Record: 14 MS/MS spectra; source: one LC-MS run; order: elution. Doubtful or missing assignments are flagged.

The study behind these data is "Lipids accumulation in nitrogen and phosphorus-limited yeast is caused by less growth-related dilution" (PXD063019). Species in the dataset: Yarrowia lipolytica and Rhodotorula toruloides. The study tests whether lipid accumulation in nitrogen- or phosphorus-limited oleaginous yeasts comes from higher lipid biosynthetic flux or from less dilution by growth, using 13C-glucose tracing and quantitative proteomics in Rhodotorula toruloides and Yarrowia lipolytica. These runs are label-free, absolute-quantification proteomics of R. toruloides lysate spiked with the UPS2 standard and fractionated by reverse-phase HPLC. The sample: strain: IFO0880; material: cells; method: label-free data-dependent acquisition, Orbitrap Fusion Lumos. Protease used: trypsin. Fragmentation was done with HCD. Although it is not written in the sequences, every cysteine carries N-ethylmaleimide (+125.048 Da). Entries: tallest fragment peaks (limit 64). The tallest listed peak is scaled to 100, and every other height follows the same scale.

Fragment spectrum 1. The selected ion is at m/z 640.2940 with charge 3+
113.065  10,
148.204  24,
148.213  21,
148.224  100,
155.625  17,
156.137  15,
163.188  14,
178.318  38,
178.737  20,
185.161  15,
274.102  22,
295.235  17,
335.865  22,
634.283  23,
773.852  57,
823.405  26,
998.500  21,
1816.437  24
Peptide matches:
- GDTVTM(+15.99)HYHGTLASNGNK: 0.60
Peak assignments:
773.852 y14++
823.405 y15++
634.283 prec-H2O+++
274.102 b3
998.500 y10

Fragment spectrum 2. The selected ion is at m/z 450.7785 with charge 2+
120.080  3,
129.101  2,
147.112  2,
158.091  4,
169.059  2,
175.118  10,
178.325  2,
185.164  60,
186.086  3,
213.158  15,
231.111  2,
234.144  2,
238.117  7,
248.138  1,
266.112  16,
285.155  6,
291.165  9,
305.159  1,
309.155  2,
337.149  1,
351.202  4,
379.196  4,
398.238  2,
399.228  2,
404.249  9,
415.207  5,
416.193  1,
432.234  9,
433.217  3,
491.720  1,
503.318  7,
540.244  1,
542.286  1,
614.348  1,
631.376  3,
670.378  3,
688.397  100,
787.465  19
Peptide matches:
- LVGQVLGSK: 0.99
Mods: none
Cleavages seen: 8 of 8
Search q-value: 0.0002
Order taken from the database: none
Peak assignments:
688.397 y7
185.164 a2
787.465 y8
213.158 b2
404.249 y4
291.165 y3
503.318 y5
285.155 internal VGQ
158.091 internal GQ-CO
186.086 internal GQ
631.376 y6
234.144 y2
129.101 y1-H2O
147.112 y1
398.238 b4
614.348 y6-NH3

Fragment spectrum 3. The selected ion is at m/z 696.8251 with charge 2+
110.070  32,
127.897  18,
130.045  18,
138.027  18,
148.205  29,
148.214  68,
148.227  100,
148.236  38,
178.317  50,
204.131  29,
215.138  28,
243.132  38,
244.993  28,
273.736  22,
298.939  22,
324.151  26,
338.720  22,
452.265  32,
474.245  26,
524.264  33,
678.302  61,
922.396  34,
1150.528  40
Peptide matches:
- LEEVM(+15.99)QQWEGK: 0.90
Mods: oxidation on M5
Cleavages seen: 3 of 10
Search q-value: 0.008
Order taken from the database: L1-E2, E3-V4, M5-E9, G10-K11
Peak assignments:
1150.528 y9
243.132 b2
922.396 y7
204.131 y2
215.138 a2

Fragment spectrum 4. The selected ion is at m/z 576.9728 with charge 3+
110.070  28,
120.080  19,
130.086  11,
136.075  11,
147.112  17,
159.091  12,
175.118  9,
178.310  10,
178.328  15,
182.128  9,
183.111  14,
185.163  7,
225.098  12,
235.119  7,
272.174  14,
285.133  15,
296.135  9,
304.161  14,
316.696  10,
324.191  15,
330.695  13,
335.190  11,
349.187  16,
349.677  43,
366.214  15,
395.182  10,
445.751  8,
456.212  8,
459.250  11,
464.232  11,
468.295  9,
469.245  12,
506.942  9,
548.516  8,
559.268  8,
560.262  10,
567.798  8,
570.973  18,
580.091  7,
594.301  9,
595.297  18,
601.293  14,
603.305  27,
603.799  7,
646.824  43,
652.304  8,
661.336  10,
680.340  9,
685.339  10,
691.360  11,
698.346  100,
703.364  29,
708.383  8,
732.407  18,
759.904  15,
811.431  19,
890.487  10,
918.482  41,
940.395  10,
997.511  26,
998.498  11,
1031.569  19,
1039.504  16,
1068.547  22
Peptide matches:
- (-17.03)-QVIISHAWLPHETSK: 0.99
Mods: cyclisation to pyroglutamate on the N-terminus
Cleavages seen: 12 of 14
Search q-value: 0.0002
Order taken from the database: Q1-V2, T13-S14
Peak assignments:
698.346 y6
349.677 y6++
646.824 y11++
918.482 b8
703.364 y12++
110.070 immonium H
603.305 y10++
997.511 y8
1068.547 y9
811.431 y7
1031.569 b9
732.407 b7
570.973 prec-H2O+++
147.112 y1
324.191 b3
759.904 y13++
601.293 y5
183.111 a2
225.098 internal SH
469.245 y12+++
159.091 immonium W
464.232 y4
335.190 y3
130.086 y1-NH3
395.182 internal HAW
890.487 a8
506.942 y13+++
680.340 y6-H2O
296.135 internal SHA
594.301 y10-H2O++
235.119 internal PH

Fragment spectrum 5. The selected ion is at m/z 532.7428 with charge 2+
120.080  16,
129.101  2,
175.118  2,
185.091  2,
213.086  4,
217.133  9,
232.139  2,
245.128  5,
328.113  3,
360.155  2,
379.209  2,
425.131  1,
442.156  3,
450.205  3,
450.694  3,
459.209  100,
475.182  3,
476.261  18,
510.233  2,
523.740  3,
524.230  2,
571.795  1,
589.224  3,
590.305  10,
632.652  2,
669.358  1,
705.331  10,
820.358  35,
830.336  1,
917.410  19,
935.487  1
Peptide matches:
- FPDDNPFGR: 0.99
Mods: none
Cleavages seen: 8 of 8
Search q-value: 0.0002
Order taken from the database: none
Peak assignments:
459.209 y8++
820.358 y7
917.410 y8
476.261 y4
120.080 immonium F
590.305 y5
705.331 y6
217.133 a2
245.128 b2
213.086 internal PD
475.182 b4
589.224 b5
450.205 y8-H2O++
328.113 internal PDD
442.156 internal PDDN
523.740 prec-H2O++
450.694 y8-NH3++
232.139 y2
524.230 prec-NH3++
360.155 b3
185.091 internal PD-CO
175.118 y1
379.209 y3

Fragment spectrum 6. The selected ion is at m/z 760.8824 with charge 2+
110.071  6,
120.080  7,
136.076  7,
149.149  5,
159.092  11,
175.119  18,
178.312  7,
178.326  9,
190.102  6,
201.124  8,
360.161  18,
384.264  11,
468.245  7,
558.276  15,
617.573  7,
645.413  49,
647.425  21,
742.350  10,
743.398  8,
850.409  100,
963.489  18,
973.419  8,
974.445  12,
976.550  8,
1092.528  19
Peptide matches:
- LDSIEIPSGYAEAR: 0.90
Mods: none
Cleavages seen: 4 of 13
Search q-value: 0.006
Order taken from the database: L1-I4, P7-A13
Peak assignments:
850.409 y8
1092.528 y10
175.119 y1
963.489 y9
558.276 b5
201.124 a2
136.076 immonium Y

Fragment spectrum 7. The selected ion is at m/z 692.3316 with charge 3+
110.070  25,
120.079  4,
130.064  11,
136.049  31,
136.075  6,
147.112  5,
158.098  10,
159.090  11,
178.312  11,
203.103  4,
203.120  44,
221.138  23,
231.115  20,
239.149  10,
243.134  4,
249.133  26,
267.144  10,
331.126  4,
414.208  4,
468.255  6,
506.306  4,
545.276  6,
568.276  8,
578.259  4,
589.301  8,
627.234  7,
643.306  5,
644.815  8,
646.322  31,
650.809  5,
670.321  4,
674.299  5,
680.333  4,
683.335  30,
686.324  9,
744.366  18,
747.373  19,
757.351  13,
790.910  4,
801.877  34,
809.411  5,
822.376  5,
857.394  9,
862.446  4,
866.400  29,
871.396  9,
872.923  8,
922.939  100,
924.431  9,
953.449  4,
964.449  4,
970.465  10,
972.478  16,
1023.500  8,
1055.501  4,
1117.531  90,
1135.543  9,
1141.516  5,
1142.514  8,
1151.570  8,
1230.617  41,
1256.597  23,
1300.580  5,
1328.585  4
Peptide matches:
- MVLEDGAAHQVDSSELAFR: 0.99
Mods: none
Cleavages seen: 11 of 18
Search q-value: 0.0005
Order taken from the database: G6-A7, V11-D12, S13-E15, L16-R19
Peak assignments:
922.939 y17++
203.120 a2
801.877 y15++
866.400 y16++
110.070 immonium H
231.115 b2
744.366 y14++
972.478 y18++
924.431 b9
686.324 prec-H2O+++
857.394 y16-H2O++
1023.500 y9
644.815 y11++
809.411 y7
120.079 immonium F
506.306 y4
680.333 y12++

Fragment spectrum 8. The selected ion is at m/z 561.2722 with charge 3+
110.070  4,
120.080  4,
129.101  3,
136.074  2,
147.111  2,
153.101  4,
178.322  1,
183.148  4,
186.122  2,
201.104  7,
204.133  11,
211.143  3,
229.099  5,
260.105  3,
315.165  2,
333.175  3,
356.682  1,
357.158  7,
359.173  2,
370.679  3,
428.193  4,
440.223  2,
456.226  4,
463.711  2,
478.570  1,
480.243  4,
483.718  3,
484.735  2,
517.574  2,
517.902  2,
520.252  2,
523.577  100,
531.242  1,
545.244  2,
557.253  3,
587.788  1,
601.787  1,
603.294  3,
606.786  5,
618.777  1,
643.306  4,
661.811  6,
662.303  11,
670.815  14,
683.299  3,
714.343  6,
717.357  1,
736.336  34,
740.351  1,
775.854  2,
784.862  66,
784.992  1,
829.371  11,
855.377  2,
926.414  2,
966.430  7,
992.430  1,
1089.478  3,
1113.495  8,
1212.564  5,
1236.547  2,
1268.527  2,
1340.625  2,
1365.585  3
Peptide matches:
- IPMQVFHDAYFEGK: 0.99
Mods: none
Cleavages seen: 13 of 13
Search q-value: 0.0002
Order taken from the database: none
Peak assignments:
523.577 y13+++
784.862 y13++
736.336 y12++
670.815 y11++
204.133 y2
662.303 y11-NH3++
829.371 y7
1113.495 y9
966.430 y8
357.158 internal PMQ
201.104 internal PM-CO
714.343 y6
661.811 y11-H2O++
1212.564 y10
606.786 y10++
229.099 internal PM
643.306 y5
120.080 immonium F
110.070 immonium H
480.243 y4
456.226 internal PMQV
183.148 a2
129.101 y1-H2O
483.718 y8++
260.105 internal MQ
211.143 b2
557.253 y9++
333.175 y3
603.294 internal PMQVF
186.122 y2-H2O
484.735 b8++
520.252 b9++
147.111 y1
775.854 y13-H2O++
1340.625 y11
359.173 internal MQV
136.074 immonium Y
315.165 y3-H2O
740.351 internal PMQVFH
601.787 b10++

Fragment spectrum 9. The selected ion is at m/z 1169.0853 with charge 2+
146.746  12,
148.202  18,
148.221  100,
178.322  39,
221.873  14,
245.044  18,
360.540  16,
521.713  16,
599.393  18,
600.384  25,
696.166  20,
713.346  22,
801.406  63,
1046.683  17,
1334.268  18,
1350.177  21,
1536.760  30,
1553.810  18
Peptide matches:
- GDEQGLIAGPGQGSAVVPQSTAVQA: 0.60
Peak assignments:
801.406 y8
1536.760 b17
713.346 b7
1553.810 y17

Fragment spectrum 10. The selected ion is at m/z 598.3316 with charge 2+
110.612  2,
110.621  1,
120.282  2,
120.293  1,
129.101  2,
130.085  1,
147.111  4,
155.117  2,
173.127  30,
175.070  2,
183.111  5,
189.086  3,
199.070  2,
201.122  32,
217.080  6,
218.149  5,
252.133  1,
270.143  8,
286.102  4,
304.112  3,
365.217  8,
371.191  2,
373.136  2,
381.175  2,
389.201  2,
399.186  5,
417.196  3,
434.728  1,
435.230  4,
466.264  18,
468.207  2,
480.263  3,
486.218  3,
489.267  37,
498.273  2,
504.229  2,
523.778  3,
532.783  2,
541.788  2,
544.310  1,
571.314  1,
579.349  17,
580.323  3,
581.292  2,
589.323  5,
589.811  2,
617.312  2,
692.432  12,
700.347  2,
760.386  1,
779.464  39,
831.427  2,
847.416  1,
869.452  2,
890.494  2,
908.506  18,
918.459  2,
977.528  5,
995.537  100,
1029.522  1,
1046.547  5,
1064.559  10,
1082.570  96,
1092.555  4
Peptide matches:
- ISSESLLTFAK: 0.99
Mods: none
Cleavages seen: 10 of 10
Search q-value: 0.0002
Order taken from the database: none
Peak assignments:
995.537 y9
1082.570 y10
779.464 y7
489.267 y9-H2O++
201.122 b2
173.127 a2
908.506 y8
466.264 y4
579.349 y5
692.432 y6
1064.559 y10-H2O
270.143 b3-H2O
365.217 y3
217.080 internal SE
977.528 y9-H2O
218.149 y2
183.111 b2-H2O
399.186 b4-H2O
589.323 prec-H2O++
286.102 internal SSE-H2O
147.111 y1
304.112 internal SSE
189.086 internal SE-CO
486.218 b5-H2O
417.196 b4
532.783 y10-H2O++
890.494 y8-H2O
498.273 y9++
617.312 b6
589.811 prec-NH3++
504.229 b5
199.070 internal SE-H2O
389.201 a4
175.070 internal SS
541.788 y10++
129.101 y1-H2O
130.085 y1-NH3

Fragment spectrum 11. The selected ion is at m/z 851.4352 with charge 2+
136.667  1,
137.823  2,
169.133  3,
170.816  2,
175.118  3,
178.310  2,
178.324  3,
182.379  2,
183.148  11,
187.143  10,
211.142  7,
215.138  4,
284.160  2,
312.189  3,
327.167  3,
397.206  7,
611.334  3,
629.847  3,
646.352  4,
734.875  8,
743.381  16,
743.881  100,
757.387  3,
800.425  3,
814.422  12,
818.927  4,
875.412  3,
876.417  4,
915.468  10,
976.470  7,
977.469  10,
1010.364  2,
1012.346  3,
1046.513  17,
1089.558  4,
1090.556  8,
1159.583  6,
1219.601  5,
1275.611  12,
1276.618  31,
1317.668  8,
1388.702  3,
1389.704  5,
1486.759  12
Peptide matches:
- STPVSAIMTPNPMVTR: 0.90
Mods: none
Cleavages seen: 7 of 15
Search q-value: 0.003
Order taken from the database: S1-T2, P3-V4, S5-A6, P10-T15
Peak assignments:
1046.513 y9
814.422 y7
915.468 y8
1317.668 y12
1159.583 y10
757.387 y14++
175.118 y1

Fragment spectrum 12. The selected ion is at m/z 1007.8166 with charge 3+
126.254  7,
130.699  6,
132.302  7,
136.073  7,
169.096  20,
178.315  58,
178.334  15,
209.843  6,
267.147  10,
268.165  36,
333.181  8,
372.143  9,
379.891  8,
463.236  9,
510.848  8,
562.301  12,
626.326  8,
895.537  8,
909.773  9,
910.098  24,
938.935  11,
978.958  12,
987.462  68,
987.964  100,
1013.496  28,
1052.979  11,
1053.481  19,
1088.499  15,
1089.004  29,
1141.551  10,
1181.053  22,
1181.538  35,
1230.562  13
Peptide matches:
- FFPAVVGQAMPPADDLSHGAPGPSDLNGEK: 0.90
Mods: none
Cleavages seen: 11 of 29
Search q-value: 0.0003
Order taken from the database: P3-A4, G7-Q8, P12-H18, G19-A20, P21-N27, G28-K30
Peak assignments:
987.964 y20++ iso1
987.462 y20++
268.165 internal PAV
1089.004 y22++ iso1
1013.496 y10
1181.053 y24++
1053.481 y21++ iso1
1088.499 y22++
1230.562 y25++
978.958 y20-NH3++
562.301 b5
1052.979 y21++
938.935 y19++
267.147 a2
1141.551 y12
463.236 b4
909.773 y28+++
333.181 y3

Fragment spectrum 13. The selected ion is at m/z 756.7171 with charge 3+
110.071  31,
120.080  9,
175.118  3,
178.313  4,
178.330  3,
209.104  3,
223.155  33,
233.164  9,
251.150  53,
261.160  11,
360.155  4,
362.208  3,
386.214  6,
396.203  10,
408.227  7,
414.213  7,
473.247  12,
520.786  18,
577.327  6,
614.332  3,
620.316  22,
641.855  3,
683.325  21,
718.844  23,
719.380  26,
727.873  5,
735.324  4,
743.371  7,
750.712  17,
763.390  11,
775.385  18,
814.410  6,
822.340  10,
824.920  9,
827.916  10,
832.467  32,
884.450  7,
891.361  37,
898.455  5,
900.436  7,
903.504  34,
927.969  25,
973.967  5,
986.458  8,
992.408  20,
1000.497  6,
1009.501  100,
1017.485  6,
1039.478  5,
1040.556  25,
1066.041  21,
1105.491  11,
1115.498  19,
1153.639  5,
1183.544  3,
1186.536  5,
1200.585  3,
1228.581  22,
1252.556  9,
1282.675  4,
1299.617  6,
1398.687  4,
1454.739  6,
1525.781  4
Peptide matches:
- HLYSLEAGDEIHALVFSPNR: 0.99
Mods: none
Cleavages seen: 17 of 19
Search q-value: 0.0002
Order taken from the database: G8-D9, P18-N19
Peak assignments:
1009.501 y18++
251.150 b2
903.504 y8
223.155 a2
832.467 y7
110.071 immonium H
719.380 y6
1040.556 y9
927.969 y17++
718.844 b13++
620.316 y5
1228.581 b11
1066.041 y19++
683.325 b12++
1115.498 b10
520.786 y9++
775.385 b14++
750.712 prec-H2O+++
473.247 y4
763.390 y14++
396.203 b3-H2O
827.916 y15++
824.920 b15++
120.080 immonium F
986.458 b9
408.227 y7-NH3++
414.213 b3
743.371 b6
884.450 y16++
1454.739 y13
386.214 y3
1000.497 y18-H2O++
577.327 y10++
814.410 b7
727.873 y13++
1153.639 y10
898.455 b16++
1525.781 y14
209.104 internal HA
614.332 b5
175.118 y1
1200.585 a11

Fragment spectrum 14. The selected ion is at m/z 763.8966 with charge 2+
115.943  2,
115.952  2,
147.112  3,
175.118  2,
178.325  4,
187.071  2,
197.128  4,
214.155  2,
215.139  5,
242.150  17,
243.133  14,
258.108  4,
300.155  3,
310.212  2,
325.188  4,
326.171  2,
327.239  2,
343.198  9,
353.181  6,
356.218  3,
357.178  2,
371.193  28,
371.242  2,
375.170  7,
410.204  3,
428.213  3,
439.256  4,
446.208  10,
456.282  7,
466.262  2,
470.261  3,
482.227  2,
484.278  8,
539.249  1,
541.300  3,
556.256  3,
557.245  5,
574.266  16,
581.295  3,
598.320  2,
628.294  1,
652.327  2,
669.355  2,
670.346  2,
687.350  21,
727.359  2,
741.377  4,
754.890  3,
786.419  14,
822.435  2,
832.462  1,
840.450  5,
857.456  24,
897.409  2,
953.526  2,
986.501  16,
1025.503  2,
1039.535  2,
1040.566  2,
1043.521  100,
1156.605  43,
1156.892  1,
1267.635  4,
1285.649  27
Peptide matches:
- GAIELGEAVIQACK: 0.99
Mods: only the fixed ones
Cleavages seen: 11 of 13
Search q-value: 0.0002
Order taken from the database: G1-I3
Peak assignments:
1043.521 y9
1156.605 y10
371.193 b4
1285.649 y11
857.456 y7
687.350 y5
242.150 b3
986.501 y8
574.266 y4
786.419 y6
243.133 internal IE
446.208 y3
343.198 a4
484.278 b5
375.170 y2
456.282 a5
353.181 b4-H2O
557.245 y4-NH3
840.450 b9
215.139 internal IE-CO
258.108 internal GEA
1267.635 y11-H2O
741.377 b8
356.218 internal IEL
754.890 prec-H2O++
556.256 y4-H2O
541.300 b6
147.112 y1
300.155 internal ELG
214.155 a3
652.327 b7-H2O
953.526 b10
1025.503 y9-H2O
357.178 internal GEAV
466.262 b5-H2O
187.071 internal GE
670.346 b7
822.435 b9-H2O